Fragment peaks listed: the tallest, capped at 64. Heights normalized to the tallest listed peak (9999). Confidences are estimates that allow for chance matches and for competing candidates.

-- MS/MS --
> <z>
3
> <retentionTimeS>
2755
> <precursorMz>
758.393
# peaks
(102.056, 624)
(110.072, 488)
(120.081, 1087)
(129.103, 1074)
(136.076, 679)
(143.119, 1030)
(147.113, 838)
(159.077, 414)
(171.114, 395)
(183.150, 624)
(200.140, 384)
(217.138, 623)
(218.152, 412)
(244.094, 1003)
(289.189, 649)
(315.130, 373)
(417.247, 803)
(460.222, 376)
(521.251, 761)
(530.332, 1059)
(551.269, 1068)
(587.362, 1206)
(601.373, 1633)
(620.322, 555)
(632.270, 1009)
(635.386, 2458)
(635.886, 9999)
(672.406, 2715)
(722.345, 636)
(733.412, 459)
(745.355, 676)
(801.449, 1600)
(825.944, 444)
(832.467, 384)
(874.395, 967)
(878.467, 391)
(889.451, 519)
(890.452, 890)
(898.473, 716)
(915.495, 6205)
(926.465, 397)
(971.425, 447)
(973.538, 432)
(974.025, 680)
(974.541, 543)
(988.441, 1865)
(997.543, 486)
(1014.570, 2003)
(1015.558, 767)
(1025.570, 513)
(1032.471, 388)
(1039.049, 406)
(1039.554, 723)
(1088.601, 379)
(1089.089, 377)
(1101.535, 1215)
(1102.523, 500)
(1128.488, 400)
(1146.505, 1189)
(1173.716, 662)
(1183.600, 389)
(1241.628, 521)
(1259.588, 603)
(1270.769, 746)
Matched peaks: y1 +K at 147.11, y2 +A at 218.15, y3 +A at 289.19, y4 +Q at 417.25, y5 +L at 530.33, y6 +A at 601.37, y7 +A at 672.41, y8 +E at 801.45, y9 +N at 915.50, y10 +V at 1014.57, b2 +GT at 159.08, b5 +PGF at 460.22, b11 at 1032.47, b12 +N at 1146.51, b13 +L at 1259.59, y1-H2O at 129.10, y2-H2O at 200.14, y9-NH3 at 898.47, y10-NH3 at 997.54, y14-H2O++ at 733.41, internal GAD at 244.09, internal NEA at 315.13, immonium E at 102.06, immonium F at 120.08
Peptide call: GTPGFSGADLENLVNEAALQAAK
Assignment confidence: confident, 99%
Mods: none
Share of listed intensity explained: 42%
Bond coverage: 14 of 22
Source protein: ATP-dependent zinc metalloprotease FtsH (ftsH, Q72CK5)
Residues: 353-375
Organism: Nitratidesulfovibrio vulgaris
Neutral mass: 2272.157 Da

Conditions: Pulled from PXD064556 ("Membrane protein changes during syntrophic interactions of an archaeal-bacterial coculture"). The study's record names Nitratidesulfovibrio vulgaris str. Hildenborough and Methanococcus maripaludis S2. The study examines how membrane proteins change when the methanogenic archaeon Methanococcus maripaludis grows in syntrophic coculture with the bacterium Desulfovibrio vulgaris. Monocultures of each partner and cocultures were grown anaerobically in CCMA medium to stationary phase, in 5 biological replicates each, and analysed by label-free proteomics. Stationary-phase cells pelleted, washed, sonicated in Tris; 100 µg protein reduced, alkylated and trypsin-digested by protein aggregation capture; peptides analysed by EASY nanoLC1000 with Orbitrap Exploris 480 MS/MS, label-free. Recorded for this sample: material: whole cells; medium: CCMA medium, anaerobic, 37 °C; time: stationary phase. The digestion used trypsin. The peptide ions were fragmented by HCD; the mass spectrometer was Orbitrap Exploris 480.